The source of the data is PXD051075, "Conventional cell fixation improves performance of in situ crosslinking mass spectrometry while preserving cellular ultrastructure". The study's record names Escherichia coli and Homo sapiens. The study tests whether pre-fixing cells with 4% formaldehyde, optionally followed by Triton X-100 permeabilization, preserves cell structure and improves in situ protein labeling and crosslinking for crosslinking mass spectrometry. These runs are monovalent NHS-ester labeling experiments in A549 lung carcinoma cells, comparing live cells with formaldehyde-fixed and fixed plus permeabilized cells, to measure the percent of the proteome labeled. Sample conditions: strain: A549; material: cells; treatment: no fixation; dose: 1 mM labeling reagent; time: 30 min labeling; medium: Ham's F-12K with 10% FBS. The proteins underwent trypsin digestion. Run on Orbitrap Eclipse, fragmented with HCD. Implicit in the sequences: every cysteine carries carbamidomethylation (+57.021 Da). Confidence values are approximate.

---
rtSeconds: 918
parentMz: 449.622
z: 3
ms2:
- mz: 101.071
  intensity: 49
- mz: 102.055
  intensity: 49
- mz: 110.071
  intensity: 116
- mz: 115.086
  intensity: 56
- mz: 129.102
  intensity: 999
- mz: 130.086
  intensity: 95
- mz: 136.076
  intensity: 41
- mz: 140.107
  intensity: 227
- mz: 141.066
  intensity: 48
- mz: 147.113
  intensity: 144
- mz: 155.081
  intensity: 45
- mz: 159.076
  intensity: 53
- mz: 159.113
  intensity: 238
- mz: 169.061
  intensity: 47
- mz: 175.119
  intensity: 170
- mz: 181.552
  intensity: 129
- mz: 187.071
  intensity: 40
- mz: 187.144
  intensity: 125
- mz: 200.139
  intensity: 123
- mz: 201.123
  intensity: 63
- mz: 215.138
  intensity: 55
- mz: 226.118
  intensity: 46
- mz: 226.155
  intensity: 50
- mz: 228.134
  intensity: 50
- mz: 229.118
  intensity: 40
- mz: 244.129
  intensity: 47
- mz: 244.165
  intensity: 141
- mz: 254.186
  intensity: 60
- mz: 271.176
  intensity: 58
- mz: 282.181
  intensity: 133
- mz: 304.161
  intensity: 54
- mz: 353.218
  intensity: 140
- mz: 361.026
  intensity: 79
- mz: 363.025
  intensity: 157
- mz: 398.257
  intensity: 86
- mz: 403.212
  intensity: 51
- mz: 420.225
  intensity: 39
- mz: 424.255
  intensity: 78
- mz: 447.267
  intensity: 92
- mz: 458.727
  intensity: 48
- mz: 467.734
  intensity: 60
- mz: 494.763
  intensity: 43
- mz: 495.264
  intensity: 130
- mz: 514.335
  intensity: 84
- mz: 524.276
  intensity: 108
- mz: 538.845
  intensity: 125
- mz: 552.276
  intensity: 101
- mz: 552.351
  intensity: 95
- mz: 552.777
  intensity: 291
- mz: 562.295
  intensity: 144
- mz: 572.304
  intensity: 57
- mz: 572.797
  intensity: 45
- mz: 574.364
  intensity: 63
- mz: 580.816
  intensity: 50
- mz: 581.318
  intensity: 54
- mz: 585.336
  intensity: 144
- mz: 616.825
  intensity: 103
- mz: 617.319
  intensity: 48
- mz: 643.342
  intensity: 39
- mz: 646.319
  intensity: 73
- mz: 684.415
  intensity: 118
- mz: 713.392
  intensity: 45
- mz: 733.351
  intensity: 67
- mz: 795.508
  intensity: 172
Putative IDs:
1. AKAPK(+56.03)PK(+56.03)AAKPK 80%
2. other 20%
Neutral mass: 1345.844 Da
Identified fragments: {"y1-H2O": 129.10, "y7": 795.51, "y1": 147.11, "y2": 244.17, "y9++": 538.85, "b2": 200.14, "b5": 552.35, "y1-NH3": 130.09, "y7++": 398.26, "y5": 514.34, "y10++": 574.36, "b3": 271.18, "y2-H2O": 226.16}